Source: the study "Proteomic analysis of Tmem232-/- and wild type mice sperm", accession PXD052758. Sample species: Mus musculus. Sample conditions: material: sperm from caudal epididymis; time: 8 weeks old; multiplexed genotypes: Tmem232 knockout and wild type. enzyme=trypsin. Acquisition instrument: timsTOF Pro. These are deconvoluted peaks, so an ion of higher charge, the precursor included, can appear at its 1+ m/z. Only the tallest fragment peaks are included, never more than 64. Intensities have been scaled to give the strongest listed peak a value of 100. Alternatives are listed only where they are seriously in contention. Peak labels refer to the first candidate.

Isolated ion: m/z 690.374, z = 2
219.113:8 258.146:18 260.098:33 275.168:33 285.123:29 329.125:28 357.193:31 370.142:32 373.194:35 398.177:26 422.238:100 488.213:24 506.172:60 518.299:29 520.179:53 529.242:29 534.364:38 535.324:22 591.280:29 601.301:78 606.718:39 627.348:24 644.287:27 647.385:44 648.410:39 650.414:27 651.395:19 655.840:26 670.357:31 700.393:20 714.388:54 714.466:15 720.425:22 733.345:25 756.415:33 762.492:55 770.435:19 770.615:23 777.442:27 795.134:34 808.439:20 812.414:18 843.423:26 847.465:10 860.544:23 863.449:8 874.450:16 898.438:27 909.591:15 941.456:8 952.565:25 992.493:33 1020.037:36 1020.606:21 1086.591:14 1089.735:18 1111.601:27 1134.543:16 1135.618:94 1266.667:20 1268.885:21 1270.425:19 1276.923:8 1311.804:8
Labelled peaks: 275.168 [y2], 422.238 [y3], 535.324 [y4], 648.410 [y5], 860.544 [y7], 1020.606 [y8], 1135.618 [y9], 1266.667 [y10], 520.179 [b4], 258.146 [y2-NH3], 518.299 [y4-NH3], 506.172 [internal MDC[Carbamidomethyl]V]
Interpretation: IMDC[Carbamidomethyl]VLLLFQK [99%]
Molecular formula: C63H106N14O16S2
Cleavages seen: 8 of 10
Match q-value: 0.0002
Protein: Dynein axonemal heavy chain 8 (Dnah8, Q91XQ0)
Organism: Mus musculus
Order not fixed by the main ion series: V5-L6, Q10-K11